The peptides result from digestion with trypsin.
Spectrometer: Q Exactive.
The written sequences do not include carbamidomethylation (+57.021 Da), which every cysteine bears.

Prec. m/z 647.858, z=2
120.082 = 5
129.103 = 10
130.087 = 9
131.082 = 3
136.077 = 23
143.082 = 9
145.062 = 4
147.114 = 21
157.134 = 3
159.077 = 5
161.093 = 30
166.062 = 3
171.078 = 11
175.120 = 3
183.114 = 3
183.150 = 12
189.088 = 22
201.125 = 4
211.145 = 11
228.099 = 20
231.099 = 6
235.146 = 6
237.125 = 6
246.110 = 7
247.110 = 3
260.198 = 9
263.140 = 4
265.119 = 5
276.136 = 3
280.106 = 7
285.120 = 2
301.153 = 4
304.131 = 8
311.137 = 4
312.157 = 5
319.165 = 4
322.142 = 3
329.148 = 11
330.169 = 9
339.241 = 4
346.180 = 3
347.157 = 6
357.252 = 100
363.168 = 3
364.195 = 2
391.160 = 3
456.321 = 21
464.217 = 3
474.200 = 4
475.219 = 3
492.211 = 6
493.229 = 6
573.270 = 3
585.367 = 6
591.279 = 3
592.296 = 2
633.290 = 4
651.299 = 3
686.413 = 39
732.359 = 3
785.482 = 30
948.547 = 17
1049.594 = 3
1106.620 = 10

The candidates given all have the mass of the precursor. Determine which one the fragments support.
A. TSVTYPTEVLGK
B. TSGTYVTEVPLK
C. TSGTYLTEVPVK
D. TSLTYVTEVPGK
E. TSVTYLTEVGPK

Best fit: B

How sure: 90%
Annotated peaks:
| m/z | ion |
|---|---|
| 357.252 | y3 |
| 686.413 | y6 |
| 161.093 | a2 |
| 785.482 | y7 |
| 136.077 | imm. Y |
| 189.088 | b2 |
| 456.321 | y4 |
| 147.114 | y1 |
| 228.099 | b3-H2O |
| 948.547 | y8 |
| 183.150 | internal-PL-CO |
| 329.148 | b4-H2O |
| 171.078 | b2-H2O |
| 211.145 | internal-PL |
| 129.103 | y1-H2O |
| 1106.620 | y10 |
| 260.198 | y2 |
| 130.087 | y1-NH3 |
| 330.169 | internal-VTE |
| 304.131 | internal-GTY-H2O |
| 246.110 | b3 |
| 585.367 | y5 |
| 493.229 | internal-YVTE |
| 237.125 | internal-TY-CO |
| 235.146 | internal-YV-CO |
| 231.099 | internal-TE |
| 347.157 | b4 |
| 492.211 | b5-H2O |
| 265.119 | internal-TY |
| 159.077 | internal-GT |
| 312.157 | internal-VTE-H2O |
| 201.125 | internal-VT |
| 339.241 | y3-H2O |
| 263.140 | internal-YV |
| 145.062 | internal-SG |
| 319.165 | a4 |
| 591.279 | b6-H2O |
| 247.110 | internal-TY-H2O |
| 1049.594 | y9 |
| 322.142 | internal-GTY |
| 131.082 | internal-GT-CO |
| 183.114 | internal-VT-H2O |